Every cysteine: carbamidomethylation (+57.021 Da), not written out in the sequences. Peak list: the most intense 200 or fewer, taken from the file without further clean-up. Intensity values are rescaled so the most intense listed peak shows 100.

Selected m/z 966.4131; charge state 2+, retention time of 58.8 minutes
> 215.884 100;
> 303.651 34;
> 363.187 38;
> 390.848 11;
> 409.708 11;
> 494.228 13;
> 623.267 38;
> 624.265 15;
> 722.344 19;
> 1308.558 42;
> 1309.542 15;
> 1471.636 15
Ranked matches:
1. TGTSNYDDNELVEMSEK (90%)
Molecular formula: C78H122N20O35S
Monoisotopic mass: 1930.8102 Da
Matched intensity: 55%
From protein: Penicillin-binding protein PBP1A (pbp1a, A0AAX1K0V0)
Location: 588-604
Identified fragments: 363.187 is y3; 494.228 is y4; 623.267 is y5; 624.265 is y5 13C; 722.344 is y6; 1308.558 is y11; 1309.542 is b12; 1471.636 is y12

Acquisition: Taxonomy: Streptococcus mutans serotype C. The sample: material: cytoplasmic membrane; medium: Terleckyj defined medium; genotype: sfp deletion. Digestion of the proteins employed trypsin. MS used: Q Exactive HF.